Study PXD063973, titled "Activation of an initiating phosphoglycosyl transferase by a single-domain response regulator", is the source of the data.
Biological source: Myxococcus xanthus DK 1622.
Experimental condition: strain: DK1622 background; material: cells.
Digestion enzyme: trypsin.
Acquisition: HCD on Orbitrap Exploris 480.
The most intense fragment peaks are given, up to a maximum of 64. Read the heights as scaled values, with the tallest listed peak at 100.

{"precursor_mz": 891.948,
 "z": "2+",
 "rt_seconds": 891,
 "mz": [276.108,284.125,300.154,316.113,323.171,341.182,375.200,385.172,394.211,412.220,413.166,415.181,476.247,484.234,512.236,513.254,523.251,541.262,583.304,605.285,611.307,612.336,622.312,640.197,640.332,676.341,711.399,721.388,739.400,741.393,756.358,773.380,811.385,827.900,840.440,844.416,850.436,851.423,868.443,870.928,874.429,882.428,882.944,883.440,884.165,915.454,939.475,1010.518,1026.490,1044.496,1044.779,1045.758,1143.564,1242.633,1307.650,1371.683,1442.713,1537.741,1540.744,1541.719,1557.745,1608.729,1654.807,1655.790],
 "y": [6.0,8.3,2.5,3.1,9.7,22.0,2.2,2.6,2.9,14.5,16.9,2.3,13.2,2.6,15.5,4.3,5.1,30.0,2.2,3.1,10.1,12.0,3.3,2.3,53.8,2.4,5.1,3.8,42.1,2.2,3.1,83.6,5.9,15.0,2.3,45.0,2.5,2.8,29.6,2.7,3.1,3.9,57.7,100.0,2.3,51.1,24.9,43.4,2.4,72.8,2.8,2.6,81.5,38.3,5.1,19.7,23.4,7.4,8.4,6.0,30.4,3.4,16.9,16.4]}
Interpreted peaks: 375.200 y3 +EAR, 476.247 y4 +T, 605.285 y5 +E, 773.380 y7 +PA, 844.416 y8 +A, 915.454 y9 +A, 1044.496 y10 +E, 1143.564 y11 +V, 1242.633 y12 +V, 1371.683 y13 +E, 1442.713 y14 +A, 1557.745 y15 +D, 1654.807 y16 +P, 827.900 y16 2+, 341.182 b3 +KPD, 412.220 b4 +A, 541.262 b5 +E, 640.332 b6 +V, 739.400 b7 +V, 868.443 b8 +E, 939.475 b9 +A, 1010.518 b10 +A, 1307.650 b13 +PAE, 1537.741 b15 +TE, 756.358 y7-NH3, 1026.490 y10-H2O, 323.171 b3-H2O, 394.211 b4-H2O, 523.251 b5-H2O, 721.388 b7-H2O, 850.436 b8-H2O, 851.423 b8-NH3, 612.336 a6, 882.944 parent-H2O 2+, 883.440 parent-NH3 2+, 284.125 int(PDA), 300.154 int(AEV), 316.113 int(DAE), 413.166 int(PDAE), 415.181 int(DAEV), 512.236 int(PDAEV), 611.307 int(PDAEVV)
Proposed sequence: KPDAEVVEAAPAETEAR (firm, 99%)
Modifications: none; Molecular formula: C75H123N21O29; Bonds covered: 14 of 16; From protein: Uncharacterized protein (MXAN_4211, Q1D4N7); Position in protein: 235-251; Measured neutral mass: 1781.881 Da; Order taken from the database: P11-A12, A16-R17